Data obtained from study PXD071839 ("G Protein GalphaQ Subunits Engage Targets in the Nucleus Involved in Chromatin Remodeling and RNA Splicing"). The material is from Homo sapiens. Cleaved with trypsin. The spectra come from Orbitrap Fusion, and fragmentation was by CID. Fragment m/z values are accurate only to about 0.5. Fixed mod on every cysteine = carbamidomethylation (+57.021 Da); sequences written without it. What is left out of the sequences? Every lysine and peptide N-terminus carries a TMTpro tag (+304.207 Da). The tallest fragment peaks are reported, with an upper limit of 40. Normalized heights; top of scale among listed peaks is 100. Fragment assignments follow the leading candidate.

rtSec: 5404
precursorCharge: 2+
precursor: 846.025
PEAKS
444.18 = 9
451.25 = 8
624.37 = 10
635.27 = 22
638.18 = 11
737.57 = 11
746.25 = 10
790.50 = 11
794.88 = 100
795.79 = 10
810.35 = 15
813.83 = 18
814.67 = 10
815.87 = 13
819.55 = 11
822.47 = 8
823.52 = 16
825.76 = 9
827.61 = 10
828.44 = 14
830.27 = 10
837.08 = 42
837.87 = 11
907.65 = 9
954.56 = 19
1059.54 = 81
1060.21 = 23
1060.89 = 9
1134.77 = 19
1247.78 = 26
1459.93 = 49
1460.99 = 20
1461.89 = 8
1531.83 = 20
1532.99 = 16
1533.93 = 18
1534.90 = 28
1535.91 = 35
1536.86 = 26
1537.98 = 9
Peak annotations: y4 444.18, y9 954.56, b1 737.57, b3 907.65, b5 1134.77, b6 1247.78, b8 1459.93, prec-H2O(2+) 837.08, b8 isotope 1460.99
Peptide: KGIQVLPDGR (98%)
Formula: C63[13C]14H133N17[15N]4O20
Explained intensity: 25%
Bond coverage: 5 of 9
Source protein: CCR4-NOT transcription complex subunit 2 (CNOT2, Q9NZN8)
Position in protein: 333-342
Protein's organism: Homo sapiens
Measured neutral mass: 1690.035 Da